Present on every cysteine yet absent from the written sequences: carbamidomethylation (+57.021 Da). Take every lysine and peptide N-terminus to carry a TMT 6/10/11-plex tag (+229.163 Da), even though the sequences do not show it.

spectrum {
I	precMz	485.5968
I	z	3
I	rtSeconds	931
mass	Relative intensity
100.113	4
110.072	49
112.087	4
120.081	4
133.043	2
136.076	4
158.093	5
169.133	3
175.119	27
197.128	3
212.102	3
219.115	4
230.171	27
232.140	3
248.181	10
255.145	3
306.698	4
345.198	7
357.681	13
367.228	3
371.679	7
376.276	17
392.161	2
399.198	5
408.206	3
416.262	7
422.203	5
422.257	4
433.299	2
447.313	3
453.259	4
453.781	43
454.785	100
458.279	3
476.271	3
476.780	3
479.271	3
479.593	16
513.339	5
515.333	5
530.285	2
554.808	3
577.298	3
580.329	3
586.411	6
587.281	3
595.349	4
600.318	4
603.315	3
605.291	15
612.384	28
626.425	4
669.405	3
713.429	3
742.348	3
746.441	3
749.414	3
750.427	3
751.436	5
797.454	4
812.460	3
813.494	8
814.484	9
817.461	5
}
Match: ACGSHTPVLAGR
Match confidence: 99%
Other candidates: -
Modified residues: only the fixed ones
Share of listed intensity explained: 40%
Observed mass: 1453.769 Da
Residues the ladder does not order: A1-S4, L9-A10
Ion assignments: 110.072 -> imm H | 112.087 -> imm R-NH3 | 133.043 -> imm C(cam) | 158.093 -> y1-NH3 | 175.119 -> y1 | 230.171 -> tag ion | 232.140 -> y2 | 306.698 -> y6^2+ | 371.679 -> b5^2+ | 416.262 -> y4 | 422.203 -> b6^2+ | 479.593 -> precursor-H2O^3+ | 515.333 -> y5 | 577.298 -> a4 | 587.281 -> b4-H2O | 603.315 -> b10-H2O^2+ | 605.291 -> b4 | 612.384 -> y6 | 713.429 -> y7 | 742.348 -> b5

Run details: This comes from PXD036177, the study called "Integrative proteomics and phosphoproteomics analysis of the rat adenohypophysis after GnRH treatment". The sample was obtained from Rattus norvegicus. Experimental condition: material: adenohypophysis; multiplexed conditions: negative control and GnRH (gonadorelin) treated. Digestion of the proteins employed trypsin. Acquisition: HCD on Q Exactive HF.